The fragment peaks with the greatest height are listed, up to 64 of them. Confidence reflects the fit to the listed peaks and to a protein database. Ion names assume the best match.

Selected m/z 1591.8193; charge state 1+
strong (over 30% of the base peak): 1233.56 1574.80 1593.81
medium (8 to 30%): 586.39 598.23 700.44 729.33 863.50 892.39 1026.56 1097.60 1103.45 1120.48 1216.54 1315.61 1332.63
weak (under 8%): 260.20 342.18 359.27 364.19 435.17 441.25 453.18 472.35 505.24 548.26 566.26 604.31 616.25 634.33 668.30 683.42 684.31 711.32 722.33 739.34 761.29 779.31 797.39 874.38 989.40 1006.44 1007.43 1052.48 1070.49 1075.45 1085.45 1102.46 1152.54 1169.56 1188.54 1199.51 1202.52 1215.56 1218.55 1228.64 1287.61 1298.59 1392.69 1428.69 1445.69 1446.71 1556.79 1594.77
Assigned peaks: 260.20 y2, 342.18 int NNL, 359.27 y3, 364.19 b3, 441.25 int NNLV, 453.18 int SYMA, 472.35 y4, 505.24 int YNNL, 566.26 b5, 586.39 y5, 700.44 y6, 711.32 b6-H2O, 729.33 b6, 863.50 y7, 874.38 b7-H2O, 892.39 b7, 989.40 b8-NH3, 1006.44 b8, 1026.56 y8, 1097.60 y9, 1102.46 b9-H2O, 1103.45 b9-NH3, 1120.48 b9, 1215.56 b10-H2O, 1216.54 b10-NH3, 1228.64 y10, 1233.56 b10, 1315.61 b11-NH3, 1332.63 b11, 1428.69 b12-NH3, 1574.80 prec-NH3
Peptide: LSYMAYYNNLVLK
Probability correct: 99%
Modifications: none | Molecular formula: C75H114N16O20S | Theoretical neutral mass: 1590.8116 Da | Share of listed intensity explained: 61% | Backbone bonds with an ion: 9 of 12 | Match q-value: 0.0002 | Taxon: Nematostella vectensis | Measured neutral mass: 1590.812 Da | Residues whose order the peaks leave open: L1-Y3, L12-K13

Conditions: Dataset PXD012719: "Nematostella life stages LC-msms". Species of origin: Nematostella vectensis. enzyme=trypsin. Data acquired on Q Exactive. Fragments with a clear isotope pattern were recalculated as singly charged ions.